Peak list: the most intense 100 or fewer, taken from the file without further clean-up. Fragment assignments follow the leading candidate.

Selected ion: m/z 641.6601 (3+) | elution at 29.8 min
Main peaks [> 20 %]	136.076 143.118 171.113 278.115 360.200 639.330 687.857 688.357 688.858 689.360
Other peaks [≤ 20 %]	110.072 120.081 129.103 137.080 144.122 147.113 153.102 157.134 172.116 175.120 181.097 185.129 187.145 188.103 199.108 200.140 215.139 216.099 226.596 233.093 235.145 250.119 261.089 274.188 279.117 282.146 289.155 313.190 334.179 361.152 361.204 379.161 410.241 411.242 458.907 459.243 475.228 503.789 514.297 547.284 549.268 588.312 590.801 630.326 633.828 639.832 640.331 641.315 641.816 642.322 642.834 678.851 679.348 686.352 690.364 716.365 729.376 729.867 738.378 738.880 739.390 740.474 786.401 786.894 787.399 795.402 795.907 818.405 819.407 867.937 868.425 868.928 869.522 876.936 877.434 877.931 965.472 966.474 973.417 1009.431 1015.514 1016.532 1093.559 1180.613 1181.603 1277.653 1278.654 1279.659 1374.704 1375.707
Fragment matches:
- y1 +R, 175.12
- y3 +QG, 360.20
- y4 +D, 475.23
- y5 +I, 588.31
- y7 +ET, 818.41
- y8 +F, 965.47
- y9 +K, 1093.56
- y9^2, 547.28
- y10^2 +S, 590.80
- y11 +P, 1277.65
- y11^2, 639.33
- y12 +P, 1374.70
- y12^2, 687.86
- y13^2 +T, 738.38
- y14^2 +N, 795.40
- y15^2 +Y, 876.94
- b2 +AV, 171.11
- b3 +Y, 334.18
- b5 +NT, 549.27
- y11-H2O^2, 630.33
- y12-H2O^2, 678.85
- y13-H2O^2, 729.38
- y13-NH3^2, 729.87
- y14-H2O^2, 786.40
- y14-NH3^2, 786.89
- y15-NH3^2, 868.43
- b2-H2O, 153.10
- b13-NH3^2, 716.37
- a2, 143.12
- internal TP-H2O, 181.10
- internal TI-CO, 187.15
- internal NT-CO, 188.10
- internal TP, 199.11
- internal TI, 215.14
- internal NT, 216.10
- internal YN-CO, 250.12
- internal YN, 278.12
- internal PPS, 282.15
- internal PSK, 313.19
- internal YNT-H2O, 361.15
- internal YNT, 379.16
- internal PPSK, 410.24
- internal PPSKFE, 686.35
- imm(F), 120.08
- imm(Y), 136.08
- imm(Y) iso1, 137.08
- a2 iso1, 144.12
- b2 iso1, 172.12
- internal YN iso1, 279.12
- y3 iso1, 361.20
- internal PPSK iso1, 411.24
- y11^2 iso1, 639.83
- y11^2 iso2, 640.33
- y12-H2O^2 iso1, 679.35
- y12^2 iso1, 688.36
- y12^2 iso2, 688.86
- y12^2 iso3, 689.36
- y13^2 iso1, 738.88
- y14-NH3^2 iso1, 787.40
- y14^2 iso1, 795.91
- y7 iso1, 819.41
- y15-NH3^2 iso1, 868.93
- y15^2 iso1, 877.43
- y15^2 iso2, 877.93
- y8 iso1, 966.47
- y11 iso1, 1278.65
- y11 iso2, 1279.66
- y12 iso1, 1375.71
Call: AVYNTPPSKFETIDQGR (prob. 99%)
Modifications: none
Formula: C85H131N23O28
Monoisotopic mass: 1921.9534 Da
Error: +2.6 ppm
Neutral mass: 1921.958 Da

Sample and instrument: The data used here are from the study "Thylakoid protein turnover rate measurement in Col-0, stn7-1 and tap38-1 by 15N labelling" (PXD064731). Sample source (organism): Arabidopsis thaliana. Conditions of this sample: strain: Col-0; genotype: wild type; treatment: 15N metabolic labelling. enzyme=trypsin. The fragmentation method was HCD, and the measurements were made on Orbitrap Exploris 240.